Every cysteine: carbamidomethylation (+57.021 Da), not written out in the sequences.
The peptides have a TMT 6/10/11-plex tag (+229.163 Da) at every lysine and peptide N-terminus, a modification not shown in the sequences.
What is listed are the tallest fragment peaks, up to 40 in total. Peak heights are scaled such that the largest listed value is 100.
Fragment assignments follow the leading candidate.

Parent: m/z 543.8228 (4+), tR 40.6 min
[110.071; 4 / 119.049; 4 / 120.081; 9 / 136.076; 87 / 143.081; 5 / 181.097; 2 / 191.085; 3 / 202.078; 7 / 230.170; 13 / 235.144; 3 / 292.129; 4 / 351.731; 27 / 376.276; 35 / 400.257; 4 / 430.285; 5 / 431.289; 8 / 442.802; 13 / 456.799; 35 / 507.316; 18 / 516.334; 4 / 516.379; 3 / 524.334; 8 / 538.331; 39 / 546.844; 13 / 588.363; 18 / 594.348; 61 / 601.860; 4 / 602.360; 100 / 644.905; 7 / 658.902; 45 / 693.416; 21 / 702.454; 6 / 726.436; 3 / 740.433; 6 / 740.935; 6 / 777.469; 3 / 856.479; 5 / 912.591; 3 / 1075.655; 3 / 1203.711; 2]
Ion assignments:
136.076  immonium Y
230.170  cleaved tag
292.129  internal YQ
351.731  b2^2
376.276  y1
400.257  b3^2
456.799  b4^2
507.316  y2
538.331  b5^2
594.348  y3
602.360  b6^2
658.902  b7^2
693.416  y4
702.454  b2
740.433  b8^2
740.935  b8^2 isotope
856.479  y5
912.591  b4
1075.655  b5
1203.711  b6
Best match: KDPIYQLYVSMK
Estimated confidence: firm
Other contenders: none found
PTMs: only the fixed ones; Chemical formula: C93[13C]12H169N18[15N]3O25S; Theoretical neutral mass: 2171.2633 Da; Explained intensity: 80%; Bond coverage: 10 of 11; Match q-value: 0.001; Order not shown by the fragments: K1-D2

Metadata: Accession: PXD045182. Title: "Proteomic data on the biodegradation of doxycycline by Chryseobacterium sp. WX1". Sample source (organism): Chryseobacterium sp. P567. Recorded for this sample: strain: WX1; material: cells; time: 24 h; medium: doxycycline degradation medium. Proteolysis was carried out with trypsin. Acquisition details: instrument Orbitrap Exploris 480, fragmentation HCD.